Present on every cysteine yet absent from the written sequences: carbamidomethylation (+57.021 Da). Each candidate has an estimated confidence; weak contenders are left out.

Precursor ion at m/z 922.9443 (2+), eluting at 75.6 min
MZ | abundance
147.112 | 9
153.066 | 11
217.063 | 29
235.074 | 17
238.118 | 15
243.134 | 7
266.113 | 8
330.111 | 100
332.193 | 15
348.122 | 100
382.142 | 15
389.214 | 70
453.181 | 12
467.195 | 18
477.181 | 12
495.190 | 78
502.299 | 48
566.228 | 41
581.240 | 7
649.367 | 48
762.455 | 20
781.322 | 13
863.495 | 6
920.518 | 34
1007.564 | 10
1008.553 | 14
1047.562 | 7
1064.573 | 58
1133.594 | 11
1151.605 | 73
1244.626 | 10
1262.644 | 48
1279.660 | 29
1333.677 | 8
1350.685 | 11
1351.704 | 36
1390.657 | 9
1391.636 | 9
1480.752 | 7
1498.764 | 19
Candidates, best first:
#1 [+42.0106]-ASM[+15.9949]FAQSGSGTLFLGGQK - confident, 99%
Elemental formula: C80H125N21O27S
Matched intensity: 86%
Backbone bonds with an ion: 14 of 17
Annotation: 147.112 y1 | 332.193 y3 | 389.214 y4 | 502.299 y5 | 649.367 y6 | 762.455 y7 | 863.495 y8 | 920.518 y9 | 1007.564 y10 | 1064.573 y11 | 1151.605 y12 | 1279.660 y13 | 1350.685 y14 | 348.122 b3 | 495.190 b4 | 566.228 b5 | 781.322 b7 | 1133.594 y12-H2O | 1262.644 y13-NH3 | 1333.677 y14-NH3 | 1480.752 y15-NH3 | 330.111 b3-H2O | 477.181 b4-H2O | 467.195 a4 | 217.063 int(SM[+15.9949]-H2O) | 235.074 int(SM[+15.9949]) | 382.142 int(SM[+15.9949]F) | 453.181 int(SM[+15.9949]FA)

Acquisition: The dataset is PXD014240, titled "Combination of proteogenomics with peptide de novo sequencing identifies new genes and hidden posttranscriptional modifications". Sample organism: Sordaria macrospora. Recorded for this sample: strain: R19027 (wild type); genotype: wild type; genome: PRJNA391581; material: mycelium; time: 7 days; medium: BMM liquid medium; method: trypsin digestion, pH 8. Protease used: trypsin.